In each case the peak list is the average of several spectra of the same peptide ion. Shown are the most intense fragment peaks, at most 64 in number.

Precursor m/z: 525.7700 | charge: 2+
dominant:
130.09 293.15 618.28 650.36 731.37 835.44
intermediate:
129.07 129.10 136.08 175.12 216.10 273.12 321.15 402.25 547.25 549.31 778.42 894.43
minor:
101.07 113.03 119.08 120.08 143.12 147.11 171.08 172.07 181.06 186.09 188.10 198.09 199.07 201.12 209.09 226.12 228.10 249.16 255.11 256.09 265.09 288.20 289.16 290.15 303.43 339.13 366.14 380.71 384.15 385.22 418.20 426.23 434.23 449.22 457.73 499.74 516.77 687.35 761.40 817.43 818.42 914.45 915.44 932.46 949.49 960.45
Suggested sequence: TNGQTFNLR, high
PTMs: none | Residues whose order the peaks leave open: none
Peak assignments:
175.12: y_1+
288.20: y_2+
402.25: y_3+
549.31: y_4+
650.36: y_5+
778.42: y_6+
835.44: y_7+
949.49: y_8+
216.10: b_2+
273.12: b_3+
385.22: y_3-NH3+
761.40: y_6-NH3+
380.71: y_6-H2O++
817.43: y_7-H2O+
818.42: y_7-NH3+
932.46: y_8-NH3+
198.09: b_2-H2O+
199.07: b_2-NH3+
255.11: b_3-H2O+
256.09: b_3-NH3+
384.15: b_4-NH3+
188.10: a_2+
516.77: precursor-H2O++
172.07: NG internal
186.09: GQ internal
101.07: Imm-Q
120.08: Imm-F

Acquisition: The sample originates from Escherichia coli. Fragmentation was done with HCD.